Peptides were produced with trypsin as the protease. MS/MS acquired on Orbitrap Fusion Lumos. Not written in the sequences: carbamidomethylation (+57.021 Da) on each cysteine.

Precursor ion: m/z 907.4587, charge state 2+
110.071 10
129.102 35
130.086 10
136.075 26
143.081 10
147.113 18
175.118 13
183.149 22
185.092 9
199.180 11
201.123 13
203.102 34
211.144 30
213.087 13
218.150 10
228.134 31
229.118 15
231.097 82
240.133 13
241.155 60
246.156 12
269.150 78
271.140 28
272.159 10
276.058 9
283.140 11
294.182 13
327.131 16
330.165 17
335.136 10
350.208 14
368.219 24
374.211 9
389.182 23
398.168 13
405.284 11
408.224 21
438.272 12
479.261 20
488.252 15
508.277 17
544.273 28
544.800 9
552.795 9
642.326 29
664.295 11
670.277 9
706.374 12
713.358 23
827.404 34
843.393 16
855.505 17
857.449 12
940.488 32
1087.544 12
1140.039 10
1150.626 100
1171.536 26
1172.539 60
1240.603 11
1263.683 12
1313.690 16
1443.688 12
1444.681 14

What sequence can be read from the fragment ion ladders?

The precursor ion (m/z 907.4587, charge 2+) has a neutral mass of 1812.903 Da.

From the C-terminus, the y series, with water plus one proton (19.018) as its origin:
y1 147.113: +128.095 = K
y2 294.182: +147.069 = F
y3 408.224: +114.042 = N
y4 479.261: +71.037 = A
y5 642.326: +163.065 = Y
y6 713.358: +71.032 = A
y7 827.404: +114.046 = N
y8 940.488: +113.084 = L/I
y10 1150.626: +210.138 = a gap, perhaps L/I + P
y11 1313.690: +163.064 = Y
What remains between the final y ion and the whole peptide (MH+)? 500.22 = a gap, not read here

b ladder from the N-terminus, baseline proton = 1.007:
b2 231.097: +230.090 = a gap, perhaps E + T, or M + V
b3 330.165: +99.068 = V
b(n) 664.295: +334.130 = a gap, not read here

Across the two ladders, b 330.165 to the complement of y 1313.690: 171.06 = a gap, perhaps G + N

That gives <gap 230.090>V<gap 171.06>Y<gap 210.138>LNAYANFK; these steps do not settle the rest. I and L are not distinguished.

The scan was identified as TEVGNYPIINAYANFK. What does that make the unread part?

230.090 = TE (calculated 230.090)
171.06 = GN (calculated 171.064)
210.138 = PI (calculated 210.137)
Peptide mass: 1812.905 Da (calculated).

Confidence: 0.99
Identified fragments: 1150.626 -> y10, 231.097 -> b2, 129.102 -> y1-H2O, 203.102 -> a2, 827.404 -> y7, 940.488 -> y8, 642.326 -> y5, 271.140 -> int. VGN, 136.075 -> Y immonium, 713.358 -> y6, 408.224 -> y3, 479.261 -> y4, 147.113 -> y1, 330.165 -> b3, 1313.690 -> y11, 488.252 -> int. NYPI, 294.182 -> y2, 213.087 -> b2-H2O, 438.272 -> int. PIIN, 664.295 -> b6, 130.086 -> y1-NH3, 335.136 -> int. GNY